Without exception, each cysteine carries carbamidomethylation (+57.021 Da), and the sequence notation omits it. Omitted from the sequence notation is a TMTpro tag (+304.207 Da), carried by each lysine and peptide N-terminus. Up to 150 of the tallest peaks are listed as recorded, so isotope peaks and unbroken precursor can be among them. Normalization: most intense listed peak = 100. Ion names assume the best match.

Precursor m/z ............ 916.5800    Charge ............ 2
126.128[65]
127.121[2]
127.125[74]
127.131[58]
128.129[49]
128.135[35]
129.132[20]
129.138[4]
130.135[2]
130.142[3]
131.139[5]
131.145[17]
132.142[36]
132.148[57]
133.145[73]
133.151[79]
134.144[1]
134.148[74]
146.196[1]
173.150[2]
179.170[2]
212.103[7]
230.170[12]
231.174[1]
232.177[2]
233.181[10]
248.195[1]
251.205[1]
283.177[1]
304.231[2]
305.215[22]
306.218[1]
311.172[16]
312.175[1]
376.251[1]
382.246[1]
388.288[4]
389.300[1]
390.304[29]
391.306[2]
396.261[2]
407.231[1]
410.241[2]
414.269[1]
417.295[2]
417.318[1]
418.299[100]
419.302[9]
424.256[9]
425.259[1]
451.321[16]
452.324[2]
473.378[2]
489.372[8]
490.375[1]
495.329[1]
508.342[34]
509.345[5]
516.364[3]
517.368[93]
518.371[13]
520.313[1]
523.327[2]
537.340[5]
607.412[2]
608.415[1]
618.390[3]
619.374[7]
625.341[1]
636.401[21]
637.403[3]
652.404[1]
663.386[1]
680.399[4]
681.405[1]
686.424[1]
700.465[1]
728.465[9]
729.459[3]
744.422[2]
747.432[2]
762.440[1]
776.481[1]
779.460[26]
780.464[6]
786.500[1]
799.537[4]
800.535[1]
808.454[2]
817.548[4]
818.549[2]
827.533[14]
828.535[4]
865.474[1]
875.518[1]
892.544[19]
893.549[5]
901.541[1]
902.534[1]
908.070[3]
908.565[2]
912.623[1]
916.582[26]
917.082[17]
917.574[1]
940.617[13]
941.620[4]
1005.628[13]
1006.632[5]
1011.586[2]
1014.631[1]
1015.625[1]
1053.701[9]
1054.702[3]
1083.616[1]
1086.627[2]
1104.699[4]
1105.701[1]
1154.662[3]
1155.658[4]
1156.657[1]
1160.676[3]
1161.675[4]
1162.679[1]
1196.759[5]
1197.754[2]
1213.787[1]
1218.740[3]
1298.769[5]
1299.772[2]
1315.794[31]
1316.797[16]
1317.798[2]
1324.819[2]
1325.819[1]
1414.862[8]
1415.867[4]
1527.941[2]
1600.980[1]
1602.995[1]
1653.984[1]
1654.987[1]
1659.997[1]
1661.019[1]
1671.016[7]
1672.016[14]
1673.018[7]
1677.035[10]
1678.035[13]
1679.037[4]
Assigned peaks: y(1) +K at 451.321 | y(2) +G at 508.342 | y(3) +Q at 636.401 | y(4) +E(+14.02) at 779.460 | y(5) +L at 892.544 | y(6) +L at 1005.628 | y(7) +V at 1104.699 | y(8) +N at 1218.740 | y(9) +P at 1315.794 | y(10) +V at 1414.862 | b(1) +I at 418.299 | b(2) +V at 517.368 | b(4) +PN at 728.465 | b(5) +V at 827.533 | b(6) +L at 940.617 | b(7) +L at 1053.701 | b(8) +E(+14.02) at 1196.759 | b(9) +Q at 1324.819 | y(3)-H2O at 618.390 | y(3)-NH3 at 619.374 | y(4)-NH3 at 762.440 | y(5)-NH3 at 875.518 | y(9)-NH3 at 1298.769 | a(1) at 390.304 | a(2) at 489.372 | a(4) at 700.465 | a(5) at 799.537 | a(6) at 912.623 | p-NH3 2+ at 908.070 | p 2+ at 916.582 | internal PN at 212.103 | internal VPN at 311.172 | internal VPNV at 410.241 | internal PNVL at 424.256 | internal PNVLL at 537.340 | internal PNVLLE(+14.02) at 680.399 | tag ion at 305.215 | reporter at 126.128 | reporter at 127.121 | reporter at 127.125 | reporter at 127.131 | reporter at 128.129 | reporter at 128.135 | reporter at 129.132 | reporter at 129.138 | reporter at 130.135 | reporter at 130.142 | reporter at 131.139 | reporter at 131.145 | reporter at 132.142 | reporter at 132.148 | reporter at 133.145 | reporter at 133.151 | reporter at 134.144 | reporter at 134.148 | tag ion isotope at 306.218 | internal VPN isotope at 312.175 | a(1) isotope at 391.306 | b(1) isotope at 419.302 | internal PNVL isotope at 425.259 | y(1) isotope at 452.324 | a(2) isotope at 490.375 | y(2) isotope at 509.345 | b(2) isotope at 518.371 | y(3) isotope at 637.403 | internal PNVLLE(+14.02) isotope at 681.405 | y(4) isotope at 780.464 | a(5) isotope at 800.535 | b(5) isotope at 828.535 | y(5) isotope at 893.549 | p-NH3 2+ isotope at 908.565 | p 2+ isotope at 917.082 | b(6) isotope at 941.620 | y(6) isotope at 1006.632 | b(7) isotope at 1054.702 | y(7) isotope at 1105.701 | b(8) isotope at 1197.754 | y(9)-NH3 isotope at 1299.772 | y(9) isotope at 1316.797 | y(9) 2nd isotope at 1317.798 | b(9) isotope at 1325.819 | y(10) isotope at 1415.867
Top candidate: IVPNVLLE(+14.02)QGK - fairly confident
PTMs: methylation on E8
Calculated monoisotopic mass: 1831.1428 Da
Mass error: +1.4 ppm
Explained intensity: 88%
Bonds covered: 10 of 10
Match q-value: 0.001
From protein: Citrate synthase, mitochondrial (CS, O75390)
Position in protein: 383-393

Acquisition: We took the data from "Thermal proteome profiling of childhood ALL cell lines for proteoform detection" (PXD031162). Taxonomy: Homo sapiens. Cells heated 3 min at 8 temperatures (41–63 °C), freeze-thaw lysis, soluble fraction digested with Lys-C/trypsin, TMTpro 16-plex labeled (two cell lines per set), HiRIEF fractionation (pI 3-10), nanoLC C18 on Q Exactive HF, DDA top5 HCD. Sample conditions: material: cells; health: childhood B cell precursor acute lymphoblastic leukemia; extract: soluble protein after heat treatment; fraction: 56. The proteins had been digested by trypsin. The spectra come from Q Exactive HF, and fragmentation was by HCD.